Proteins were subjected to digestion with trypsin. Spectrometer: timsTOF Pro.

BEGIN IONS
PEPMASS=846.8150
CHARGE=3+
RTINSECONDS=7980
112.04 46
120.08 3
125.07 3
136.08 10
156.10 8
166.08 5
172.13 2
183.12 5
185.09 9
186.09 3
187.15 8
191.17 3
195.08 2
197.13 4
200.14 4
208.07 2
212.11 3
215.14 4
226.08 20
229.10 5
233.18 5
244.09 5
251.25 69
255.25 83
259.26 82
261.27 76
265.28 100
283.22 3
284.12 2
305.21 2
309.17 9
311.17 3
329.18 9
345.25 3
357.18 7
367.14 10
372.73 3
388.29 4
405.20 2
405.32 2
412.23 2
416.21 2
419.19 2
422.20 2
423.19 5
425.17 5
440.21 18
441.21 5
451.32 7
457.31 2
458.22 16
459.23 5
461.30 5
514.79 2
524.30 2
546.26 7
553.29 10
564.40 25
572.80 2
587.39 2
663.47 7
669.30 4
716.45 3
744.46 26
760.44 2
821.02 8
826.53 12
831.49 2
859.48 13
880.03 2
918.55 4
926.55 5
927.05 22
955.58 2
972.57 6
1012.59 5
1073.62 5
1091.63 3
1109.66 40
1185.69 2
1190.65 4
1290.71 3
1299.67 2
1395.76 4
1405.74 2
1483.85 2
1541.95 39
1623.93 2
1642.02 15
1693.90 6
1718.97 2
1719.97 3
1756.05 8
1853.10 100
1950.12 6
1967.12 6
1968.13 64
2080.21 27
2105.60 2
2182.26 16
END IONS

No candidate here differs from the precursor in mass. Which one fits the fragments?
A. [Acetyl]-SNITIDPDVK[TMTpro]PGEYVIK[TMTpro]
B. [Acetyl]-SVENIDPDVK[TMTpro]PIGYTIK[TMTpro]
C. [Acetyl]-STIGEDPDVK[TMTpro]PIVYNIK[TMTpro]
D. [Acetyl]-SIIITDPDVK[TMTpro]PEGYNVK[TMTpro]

It is A, [Acetyl]-SNITIDPDVK[TMTpro]PGEYVIK[TMTpro].

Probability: 99%
Annotated peaks: 1853.10 y11, 1968.13 y12, 1109.66 y7, 1541.95 y8, 744.46 internal-PDVK[TMTpro], 564.40 y2, 927.05 y11^2, 226.08 b2-H2O, 440.21 b4-H2O, 2182.26 y14, 458.22 b4, 826.53 y4, 553.29 b5-H2O, 136.08 immonium Y, 329.18 a3, 821.02 y9^2, 1756.05 y10, 357.18 b3, 451.32 y1, 663.47 y3, 1950.12 y12-H2O, 244.09 b2, 918.55 y11-NH3^2, 669.30 b6-NH3, 1091.63 y14^2, 587.39 internal-K[TMTpro]PG, 955.58 y5